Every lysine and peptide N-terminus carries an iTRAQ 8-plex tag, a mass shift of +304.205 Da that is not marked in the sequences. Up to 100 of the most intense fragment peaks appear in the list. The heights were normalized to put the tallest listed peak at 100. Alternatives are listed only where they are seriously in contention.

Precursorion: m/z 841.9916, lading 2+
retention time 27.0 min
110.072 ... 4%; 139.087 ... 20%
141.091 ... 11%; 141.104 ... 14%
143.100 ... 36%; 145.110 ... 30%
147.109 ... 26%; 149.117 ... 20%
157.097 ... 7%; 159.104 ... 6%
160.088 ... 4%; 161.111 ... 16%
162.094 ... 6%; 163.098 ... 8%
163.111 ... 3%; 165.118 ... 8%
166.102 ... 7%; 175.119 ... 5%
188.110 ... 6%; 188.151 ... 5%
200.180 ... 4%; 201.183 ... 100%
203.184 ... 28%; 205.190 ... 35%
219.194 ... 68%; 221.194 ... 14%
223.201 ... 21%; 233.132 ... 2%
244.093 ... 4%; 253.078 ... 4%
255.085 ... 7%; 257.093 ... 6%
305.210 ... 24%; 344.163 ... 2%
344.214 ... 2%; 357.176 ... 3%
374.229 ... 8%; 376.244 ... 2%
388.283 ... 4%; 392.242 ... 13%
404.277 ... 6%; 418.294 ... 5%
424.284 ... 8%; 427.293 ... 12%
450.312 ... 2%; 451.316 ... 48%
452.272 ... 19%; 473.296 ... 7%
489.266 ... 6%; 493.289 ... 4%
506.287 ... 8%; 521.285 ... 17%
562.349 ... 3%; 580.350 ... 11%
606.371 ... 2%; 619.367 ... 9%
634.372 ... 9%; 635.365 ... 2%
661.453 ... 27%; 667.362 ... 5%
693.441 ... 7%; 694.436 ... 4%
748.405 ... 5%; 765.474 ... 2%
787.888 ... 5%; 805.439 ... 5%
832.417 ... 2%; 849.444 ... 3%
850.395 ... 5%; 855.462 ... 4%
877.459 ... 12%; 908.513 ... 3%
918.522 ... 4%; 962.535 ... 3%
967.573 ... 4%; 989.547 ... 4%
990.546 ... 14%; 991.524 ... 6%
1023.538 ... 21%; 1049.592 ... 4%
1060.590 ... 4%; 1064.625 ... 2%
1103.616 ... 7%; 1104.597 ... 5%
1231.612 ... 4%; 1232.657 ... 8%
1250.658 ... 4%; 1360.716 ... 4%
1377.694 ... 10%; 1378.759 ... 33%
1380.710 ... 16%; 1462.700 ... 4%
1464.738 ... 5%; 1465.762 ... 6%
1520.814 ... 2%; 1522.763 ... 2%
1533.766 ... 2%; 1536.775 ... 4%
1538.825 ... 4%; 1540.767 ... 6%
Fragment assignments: 451.316 is y1 +K, 580.350 is y2 +E, 693.441 is y3 +L, 1049.592 is y6 +NEL, 392.242 is b1 +S, 521.285 is b2 +E, 634.372 is b3 +I, 748.405 is b4 +N, 877.459 is b5 +E, 990.546 is b6 +L, 1103.616 is b7 +L, 1232.657 is b8 +E, 562.349 is y2-H2O, 493.289 is a2, 606.371 is a3, 962.535 is a6, 305.210 is tag ion
Ranked matches:
  SEINELLEK 99%
Molecular formula: C60[13C]14H127N17[15N]2O24
Mass error: -1.5 ppm
Explained intensity: 18%
Cleavages seen: 8 of 8
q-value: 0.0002
Species: Acanthochromis polyacanthus
Observed mass: 1681.969 Da
Order taken from the database: none

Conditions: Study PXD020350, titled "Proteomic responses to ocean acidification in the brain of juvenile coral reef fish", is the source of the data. Sample source (organism): Acanthochromis polyacanthus. Conditions of this sample: material: whole brain; time: juvenile, 5 weeks old; extract: protein, tryptic peptides, SCX fractionated; mixed channels: control and elevated CO2 (short-term, long-term, inter-generational) for sensitive and tolerant parental phenotypes. Digestion was done with trypsin. Instrument of acquisition: Q Exactive HF.